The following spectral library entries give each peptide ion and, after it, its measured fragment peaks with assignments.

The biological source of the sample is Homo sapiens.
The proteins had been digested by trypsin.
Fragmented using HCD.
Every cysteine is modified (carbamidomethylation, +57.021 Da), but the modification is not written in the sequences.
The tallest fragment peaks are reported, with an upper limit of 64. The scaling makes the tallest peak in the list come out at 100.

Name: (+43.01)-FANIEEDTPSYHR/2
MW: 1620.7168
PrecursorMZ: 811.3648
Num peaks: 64
120.0809 24 imm F
129.1024 11
136.0757 12 imm Y
147.1131 9
163.0870 70 a1
175.1192 53 y1
186.0876 27 int AN
191.0818 90 b1
191.1180 13
200.1396 31 int NI-CO
202.0822 8
215.1391 9 int IE-CO
219.1132 23
226.1184 8
228.1349 17 int NI
243.1346 11 int IE
245.0920 8
254.1505 13
262.1189 63 b2
288.2036 27
293.1130 15
294.1810 13
297.1561 22
299.1718 11 int ANI
312.1782 22 y2
315.1665 16
331.1409 8
333.1565 61
334.1404 8
344.1817 8
348.1675 13 a3
357.1772 8 int NIE
359.1355 11 b3-NH3
371.1385 8
376.1619 62 b3
383.1925 12
401.2201 9
406.1978 13
444.2261 11
475.2405 12 y3
475.7262 8
489.2473 12 b4
562.2754 11 y4
586.3557 18
642.3039 9 y5-NH3
659.3273 78 y5
716.3474 21
738.3649 16
760.3751 100 y6
768.3553 10
783.4285 11
875.4022 45 y7
950.4436 10
986.4324 15 y8-H2O
1004.4440 64 y8
1096.6411 9
1115.4766 25 y9-H2O
1133.4865 98 y9
1143.4843 9
1194.5690 33
1246.5692 27 y10
1343.5885 10 y11-NH3
1360.6138 11 y11
1378.7972 8
Match probability: 99%

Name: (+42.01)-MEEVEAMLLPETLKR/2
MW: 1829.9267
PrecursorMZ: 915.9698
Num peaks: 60
104.0530 2 imm M
146.0633 19 a1
161.1252 2
175.1186 10 y1
211.1063 2 int EV-H2O
223.7962 2
229.1160 4 int EV
234.9641 2
257.0970 5
259.0939 4 int EE
275.1059 15 a2
285.0905 21 b2-H2O
290.3933 2
300.1566 5 int VEA
303.1008 34 b2
340.1492 3 int EEV-H2O
358.1606 7 int EEV
382.9148 2
390.1334 5
390.4081 2
404.1487 4 a3
414.1333 8 b3-H2O
432.1431 95 b3
503.2167 5 a4
513.1977 6 b4-H2O
517.3461 5 y4
531.2117 31 b4
532.2046 2
544.1354 2
551.3381 2
642.2473 8 b5-H2O
654.2436 3
660.2541 30 b5
713.2814 7 b6-H2O
726.4110 4 y6-NH3
731.2911 48 b6
743.4395 100 y6
785.4473 4
844.3149 4 b7-H2O
856.5248 50 y7
862.3335 8 b7
866.4101 3
887.6938 2
950.5097 2
969.6082 54 y8
975.4218 3 b8
1011.6182 3
1013.0720 2
1046.8262 3
1100.6484 49 y9
1171.6869 60 y10
1212.1685 2
1282.7252 4 y11-H2O
1283.6997 2 y11-NH3
1300.7283 75 y11
1325.4657 2
1399.7957 23 y12
1528.8358 15 y13
1657.8923 4 y14
1736.7069 2
Match probability: 99%

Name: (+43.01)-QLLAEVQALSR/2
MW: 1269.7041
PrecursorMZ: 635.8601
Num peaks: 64
120.0806 19
129.0659 10
129.1022 26
130.0861 5
136.0757 14
144.0769 21 a1
147.1130 9
157.0976 8
172.0717 86 b1
173.0925 11
175.1192 15 y1
185.1287 8 int LA
201.1237 8 int LS
207.1127 12
214.1549 5
223.1077 5
224.1391 5
228.1342 5 int VQ
229.1188 7 int EV
240.1346 23
242.1501 7
245.1246 5 y2-NH3
249.1240 6
262.1513 7 y2
268.1291 14 b2-NH3
277.1189 11
285.1557 100 b2
294.1818 11
301.1879 5
310.1768 9
318.2134 10
353.2195 11
358.2079 8 y3-NH3
381.2132 8 b3-NH3
387.0984 10
392.1457 17
398.2394 17 b3
404.1184 5
429.2466 8 y4-NH3
446.2730 12 y4
469.2790 10 b4
477.2362 7
499.2503 8
505.2291 5
510.2726 5
541.2962 7
556.2629 9
574.3314 24 y5
595.2551 5
673.3983 42 y6
753.3943 5
771.4059 9
784.4381 8 y7-H2O
790.3643 7
802.4413 46 y7
832.4094 5
855.4738 5 y8-H2O
871.6870 7
873.4781 96 y8
891.4501 5
922.0347 5
986.5637 58 y9
1099.6403 28 y10
1190.9442 5
Match probability: 99%

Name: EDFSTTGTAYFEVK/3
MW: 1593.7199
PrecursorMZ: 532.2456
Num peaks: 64
102.0554 6 a1
116.0710 6
120.0809 100 imm F
129.1019 12 y1-H2O
130.0862 11 y1-NH3
131.0815 4 int TG-CO
136.0756 33 imm Y
141.0656 4 int TG-H2O
143.0814 4
145.0970 4 int TA-CO
147.1127 19 y1
153.0656 4
155.0814 2 int TA-H2O
159.0758 4 int TG
161.0924 5 int ST-CO
171.0768 2 int ST-H2O
173.0920 2 int TA
173.1290 4
181.0606 9
189.0868 5 int ST
198.0875 2
199.0712 10
201.1239 5
203.1030 4 int TT
204.1345 7
207.1122 12 int FS-CO
216.0985 2
217.0797 2 a2
219.1497 6
227.0663 10 b2-H2O
235.1070 16 int FS
242.1135 2
245.0754 9 b2
246.1810 23 y2
277.1188 9 int FE
283.1453 5 int YF-CO
311.1373 7 int YF
314.1230 7
317.2183 4
318.1443 4
328.1278 2
346.1371 4
357.2105 8 y3-H2O
374.1362 4 b3-H2O
375.2234 9 y3
392.1473 2 b3
415.1621 2
433.1716 2
440.1804 10 int YFE
448.7285 7 y8-H2O^2+
461.1687 4 b4-H2O
499.2542 3 y9-H2O^2+
499.7572 4 y9-H2O^2+ 13C
522.2927 30 y4
544.2021 2
586.3111 3
685.3562 35 y5
756.3903 19 y6
757.4037 7
817.3737 8
857.4435 7 y7
896.4528 13 y8-H2O
914.4696 11 y8
997.4933 9 y9-H2O
Match probability: 99%